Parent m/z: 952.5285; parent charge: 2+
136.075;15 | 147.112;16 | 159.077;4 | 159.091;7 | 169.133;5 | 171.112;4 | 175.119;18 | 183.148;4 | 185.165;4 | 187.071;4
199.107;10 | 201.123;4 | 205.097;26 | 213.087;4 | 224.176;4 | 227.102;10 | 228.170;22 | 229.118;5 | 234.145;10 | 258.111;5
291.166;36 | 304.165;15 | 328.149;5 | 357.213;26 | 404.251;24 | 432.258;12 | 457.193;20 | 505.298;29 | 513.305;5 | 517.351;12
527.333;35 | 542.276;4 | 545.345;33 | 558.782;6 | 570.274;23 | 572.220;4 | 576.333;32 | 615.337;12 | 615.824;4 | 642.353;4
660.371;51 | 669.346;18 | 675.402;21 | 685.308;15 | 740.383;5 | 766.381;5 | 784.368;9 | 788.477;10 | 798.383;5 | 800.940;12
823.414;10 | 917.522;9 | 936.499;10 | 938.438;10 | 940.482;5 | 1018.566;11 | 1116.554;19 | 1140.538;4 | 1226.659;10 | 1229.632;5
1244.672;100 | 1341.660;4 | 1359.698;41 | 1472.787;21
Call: FGVKLDPETEIVATLGSK
Estimated confidence: 0.90
Modifications: none; Formula: C86H142N20O28; Calculated monoisotopic mass: 1903.0302 Da; Explained intensity: 81%; Cleavages seen: 15 of 17; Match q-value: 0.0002; Order not shown by the fragments: F1-G2, P7-E8
Assigned peaks: [(1244.672, "y12"), (660.371, "b6"), (1359.698, "y13"), (291.166, "y3"), (527.333, "b5-H2O"), (545.345, "b5"), (576.333, "y6"), (505.298, "y5"), (357.213, "int KLD"), (205.097, "b2"), (404.251, "y4"), (570.274, "int PETEI"), (228.170, "int VK"), (675.402, "y7"), (1472.787, "y14"), (457.193, "int PETE"), (1116.554, "b10"), (669.346, "int PETEIV"), (147.112, "y1"), (304.165, "b3"), (800.940, "y15²⁺"), (517.351, "a5"), (432.258, "b4"), (1018.566, "y10"), (227.102, "int PE"), (788.477, "y8"), (1226.659, "y12-H2O"), (234.145, "y2"), (199.107, "int PE-CO"), (917.522, "y9"), (558.782, "b10²⁺"), (328.149, "int PET"), (1229.632, "b11"), (229.118, "int LD"), (213.087, "int DP"), (201.123, "int LD-CO"), (171.112, "int VA"), (642.353, "b6-H2O")]

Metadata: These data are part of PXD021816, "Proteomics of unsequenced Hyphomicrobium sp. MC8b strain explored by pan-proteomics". Organism of origin: Hyphomicrobium sp. MC8b. Sample details: strain: MC8b; material: cells; medium: mineral minimal medium; time: exponential phase; genome: PRJEB40967. Proteins were cut into peptides with trypsin. The spectra were recorded on Q Exactive HF.